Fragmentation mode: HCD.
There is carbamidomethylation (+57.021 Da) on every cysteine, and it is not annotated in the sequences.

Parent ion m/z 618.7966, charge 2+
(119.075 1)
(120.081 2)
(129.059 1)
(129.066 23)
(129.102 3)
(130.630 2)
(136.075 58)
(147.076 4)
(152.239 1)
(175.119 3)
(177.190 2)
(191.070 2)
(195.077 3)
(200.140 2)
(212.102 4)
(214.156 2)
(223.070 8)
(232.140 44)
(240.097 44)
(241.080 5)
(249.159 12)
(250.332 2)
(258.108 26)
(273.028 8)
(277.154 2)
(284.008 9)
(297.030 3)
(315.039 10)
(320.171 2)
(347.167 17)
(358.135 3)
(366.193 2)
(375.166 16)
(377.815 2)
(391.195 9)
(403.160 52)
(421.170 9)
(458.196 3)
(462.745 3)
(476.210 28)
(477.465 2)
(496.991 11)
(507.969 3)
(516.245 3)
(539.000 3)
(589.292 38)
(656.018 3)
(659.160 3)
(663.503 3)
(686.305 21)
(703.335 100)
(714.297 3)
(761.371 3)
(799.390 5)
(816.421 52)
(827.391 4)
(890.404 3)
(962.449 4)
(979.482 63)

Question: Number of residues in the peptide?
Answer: It has 10 residues.

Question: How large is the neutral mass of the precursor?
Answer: The neutral mass is 1235.579 Da, from (m/z − 1.00728) × 2.

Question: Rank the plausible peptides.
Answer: EQYLNLEDGR
How sure: very high, 99%

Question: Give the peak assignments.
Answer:
* 175.12 = y1+
* 232.14 = y2+
* 347.17 = y3+
* 476.21 = y4+
* 589.29 = y5+
* 703.34 = y6+
* 816.42 = y7+
* 979.48 = y8+
* 258.11 = b2+
* 421.17 = b3+
* 458.20 = y4-H2O+
* 686.31 = y6-NH3+
* 799.39 = y7-NH3+
* 962.45 = y8-NH3+
* 240.10 = b2-H2O+
* 241.08 = b2-NH3+
* 403.16 = b3-H2O+
* 516.25 = b4-H2O+
* 249.16 = int YL-CO
* 277.15 = int YL
* 391.20 = int YLN
* 136.08 = immonium Y